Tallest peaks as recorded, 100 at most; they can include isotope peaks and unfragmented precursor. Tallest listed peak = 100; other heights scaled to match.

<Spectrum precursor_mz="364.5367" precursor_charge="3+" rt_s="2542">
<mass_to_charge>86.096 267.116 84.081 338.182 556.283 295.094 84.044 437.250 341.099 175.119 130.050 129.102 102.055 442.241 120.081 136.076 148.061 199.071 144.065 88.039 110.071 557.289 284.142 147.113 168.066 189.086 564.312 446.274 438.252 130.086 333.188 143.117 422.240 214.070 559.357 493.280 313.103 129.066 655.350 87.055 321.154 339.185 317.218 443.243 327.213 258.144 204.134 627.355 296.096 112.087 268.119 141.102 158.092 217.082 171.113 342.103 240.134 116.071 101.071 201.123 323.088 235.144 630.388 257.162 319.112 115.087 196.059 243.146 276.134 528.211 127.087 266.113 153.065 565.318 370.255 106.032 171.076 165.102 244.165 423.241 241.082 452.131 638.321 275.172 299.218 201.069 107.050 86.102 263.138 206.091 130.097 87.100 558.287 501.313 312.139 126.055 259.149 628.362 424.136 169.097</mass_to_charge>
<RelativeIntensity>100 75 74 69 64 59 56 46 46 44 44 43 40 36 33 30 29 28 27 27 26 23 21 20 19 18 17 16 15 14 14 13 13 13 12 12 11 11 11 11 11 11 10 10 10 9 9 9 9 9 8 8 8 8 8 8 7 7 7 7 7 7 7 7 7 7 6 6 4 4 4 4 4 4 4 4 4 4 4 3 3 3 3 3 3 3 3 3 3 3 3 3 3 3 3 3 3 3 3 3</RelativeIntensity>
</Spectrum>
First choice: [Carbamidomethyl]-RLDNVVYR [80%]
Identified fragments: imm L/I at 86.096, imm N at 87.055, imm L/I M+1 at 87.100, imm D at 88.039, imm R-NH3 at 112.087, imm Y at 136.076, y1-NH3 at 158.092, y1 at 175.119, a2 at 299.218, y2-NH3 at 321.154, b2 at 327.213, y2 at 338.182, y2 M+1 at 339.185, y3 at 437.250, y3 M+1 at 438.252, b3 at 442.241, b3 M+1 at 443.243, b4 at 556.283, b4 M+1 at 557.289, b4 M+2 at 558.287, a5 at 627.355, a5 M+1 at 628.362, b5-NH3 at 638.321, b5 at 655.350

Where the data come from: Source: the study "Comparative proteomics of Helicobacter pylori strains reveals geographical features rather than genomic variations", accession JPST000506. Enzyme: trypsin.